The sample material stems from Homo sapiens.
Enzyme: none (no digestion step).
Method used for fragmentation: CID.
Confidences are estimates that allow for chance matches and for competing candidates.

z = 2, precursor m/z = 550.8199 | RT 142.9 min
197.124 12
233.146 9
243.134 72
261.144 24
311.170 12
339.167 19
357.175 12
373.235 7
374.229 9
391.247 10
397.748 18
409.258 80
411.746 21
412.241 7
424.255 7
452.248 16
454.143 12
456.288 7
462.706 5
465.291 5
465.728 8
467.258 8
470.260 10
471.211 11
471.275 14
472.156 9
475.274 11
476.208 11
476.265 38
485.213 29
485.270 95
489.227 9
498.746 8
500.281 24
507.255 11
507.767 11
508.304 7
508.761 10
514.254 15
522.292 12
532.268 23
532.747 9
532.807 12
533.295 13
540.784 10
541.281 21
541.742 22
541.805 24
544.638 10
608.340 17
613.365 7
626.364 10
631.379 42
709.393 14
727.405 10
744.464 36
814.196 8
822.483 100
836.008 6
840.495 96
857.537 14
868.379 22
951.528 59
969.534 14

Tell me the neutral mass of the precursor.
1099.625 Da, calculated as (m/z − 1.00728) × 2.

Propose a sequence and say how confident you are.
ENLLRTIEL - 0.99

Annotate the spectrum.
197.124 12 ?
233.146 9 ?
243.134 72 y2-18
261.144 24 y2
311.170 12 ?
339.167 19 b3-18
357.175 12 b3
373.235 7 ?
374.229 9 y3
391.247 10 ?
397.748 18 ?
409.258 80 ?
411.746 21 b7-18^2+
412.241 7 b7-17^2+
424.255 7 ?
452.248 16 b4-18
454.143 12 ?
456.288 7 ?
462.706 5 ?
465.291 5 ?
465.728 8 ?
467.258 8 ?
470.260 10 b4
471.211 11 ?
471.275 14 ?
472.156 9 ?
475.274 11 y4
476.208 11 ?
476.265 38 b8-18^2+
485.213 29 ?
485.270 95 b8^2+
489.227 9 ?
498.746 8 ?
500.281 24 int(RTIE)
507.255 11 ?
507.767 11 ?
508.304 7 ?
508.761 10 ?
514.254 15 ?
522.292 12 ?
532.268 23 ?
532.747 9 ?
532.807 12 ?
533.295 13 ?
540.784 10 ?
541.281 21 ?
541.742 22 ?
541.805 24 p-18^2+
544.638 10 ?
608.340 17 b5-18
613.365 7 y5-18
626.364 10 b5
631.379 42 y5
709.393 14 b6-18
727.405 10 b6
744.464 36 y6
814.196 8 ?
822.483 100 b7-18
836.008 6 ?
840.495 96 b7
857.537 14 y7
868.379 22 ?
951.528 59 b8-18
969.534 14 b8

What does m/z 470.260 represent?
The m/z 470.260 peak is b4, meaning the first 4 residues (ENLL), charge 1+.

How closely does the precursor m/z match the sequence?
The calculated m/z equals 550.8191; accordingly, the error equals +1.4 ppm.

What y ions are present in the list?
y2, y3, y4, y5, y6 and y7.

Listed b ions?
b3, b4, b5, b6, b7 and b8.